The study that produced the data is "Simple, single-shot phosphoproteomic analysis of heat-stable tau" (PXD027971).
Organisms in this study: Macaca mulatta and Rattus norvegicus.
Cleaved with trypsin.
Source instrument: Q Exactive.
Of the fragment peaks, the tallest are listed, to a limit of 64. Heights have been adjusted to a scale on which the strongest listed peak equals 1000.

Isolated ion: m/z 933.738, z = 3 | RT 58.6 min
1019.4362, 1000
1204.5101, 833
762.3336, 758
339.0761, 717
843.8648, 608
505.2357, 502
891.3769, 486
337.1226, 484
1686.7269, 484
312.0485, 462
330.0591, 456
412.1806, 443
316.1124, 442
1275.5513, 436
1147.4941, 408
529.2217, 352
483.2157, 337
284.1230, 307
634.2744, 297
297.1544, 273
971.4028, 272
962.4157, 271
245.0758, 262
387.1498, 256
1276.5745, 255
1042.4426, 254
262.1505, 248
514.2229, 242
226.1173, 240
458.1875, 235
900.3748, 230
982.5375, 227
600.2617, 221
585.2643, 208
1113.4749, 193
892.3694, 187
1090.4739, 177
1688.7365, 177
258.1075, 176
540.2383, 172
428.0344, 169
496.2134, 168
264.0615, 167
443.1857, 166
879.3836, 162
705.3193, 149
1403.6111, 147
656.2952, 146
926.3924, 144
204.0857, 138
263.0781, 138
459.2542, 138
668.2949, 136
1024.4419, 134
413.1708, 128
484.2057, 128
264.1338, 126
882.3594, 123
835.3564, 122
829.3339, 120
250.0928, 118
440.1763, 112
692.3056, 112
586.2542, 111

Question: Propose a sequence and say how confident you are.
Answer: DEAAAAAGGDAAAAPGEQAGGAGAEGAEGGESR
Confidence: very high, 99%

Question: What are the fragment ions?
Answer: 226.1173 is int APG; 245.0758 is b_2; 258.1075 is int EQ; 262.1505 is y_2; 284.1230 is int PGE; 297.1544 is int AAPG; 316.1124 is b_3; 387.1498 is b_4; 412.1806 is int PGEQ; 440.1763 is b_5-H2O; 458.1875 is b_5; 483.2157 is int PGEQA; 505.2357 is y_5; 529.2217 is b_6; 540.2383 is int PGEQAG; 600.2617 is b_7; 634.2744 is y_6; 705.3193 is y_7; 762.3336 is y_8; 829.3339 is b_10; 835.3564 is y_19-NH3²⁺; 843.8648 is y_19²⁺; 879.3836 is y_20²⁺; 882.3594 is b_11-H2O; 891.3769 is y_9; 900.3748 is b_11; 962.4157 is y_10; 971.4028 is b_12; 1019.4362 is y_11; 1042.4426 is b_13; 1090.4739 is y_12; 1113.4749 is b_14; 1147.4941 is y_13; 1204.5101 is y_14; 1275.5513 is y_15; 1403.6111 is y_16; 1686.7269 is y_19

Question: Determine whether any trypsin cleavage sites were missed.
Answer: None were missed.

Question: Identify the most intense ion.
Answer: The signal at m/z 1019.4362 corresponds to y_11, namely the last 11 residues (GAEGAEGGESR), charge 1+.

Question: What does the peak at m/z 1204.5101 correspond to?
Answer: m/z 1204.5101 represents y_14, namely the last 14 residues (GGAGAEGAEGGESR), charge 1+.